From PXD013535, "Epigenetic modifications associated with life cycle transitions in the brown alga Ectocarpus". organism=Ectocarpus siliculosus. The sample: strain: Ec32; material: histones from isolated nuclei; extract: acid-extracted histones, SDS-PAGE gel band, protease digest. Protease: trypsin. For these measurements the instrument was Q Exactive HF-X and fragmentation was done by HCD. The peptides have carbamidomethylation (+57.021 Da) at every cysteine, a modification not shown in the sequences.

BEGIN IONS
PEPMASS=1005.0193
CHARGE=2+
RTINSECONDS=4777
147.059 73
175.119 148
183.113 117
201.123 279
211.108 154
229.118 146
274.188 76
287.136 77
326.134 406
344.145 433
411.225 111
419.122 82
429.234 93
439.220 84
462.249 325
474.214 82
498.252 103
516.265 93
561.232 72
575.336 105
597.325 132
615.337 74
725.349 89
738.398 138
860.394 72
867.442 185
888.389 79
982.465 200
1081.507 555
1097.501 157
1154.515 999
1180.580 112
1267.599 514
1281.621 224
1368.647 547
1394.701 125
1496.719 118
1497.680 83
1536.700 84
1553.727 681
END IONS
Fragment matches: 175.119 [y(1)] | 498.252 [b(5)-H2O] | 516.265 [b(5)] | 597.325 [b(6)-H2O] | 615.337 [b(6)] | 1081.507 [y(9)] | 1180.580 [y(10)] | 1281.621 [y(11)] | 1394.701 [y(12)]
Putative peptide: TITEAVITVPAYFNDAQR - 90%
Modifications: none; Theoretical neutral mass: 2008.0266 Da; Intensity explained: 19%; Cleavages seen: 6 of 17; Protein: Chaperone protein DnaK (dnaK, D1J774); Protein's organism: Ectocarpus siliculosus; Observed mass: 2008.024 Da; Termini: one end was not made by the enzyme; Order not shown by the fragments: T1-A5, P10-Q17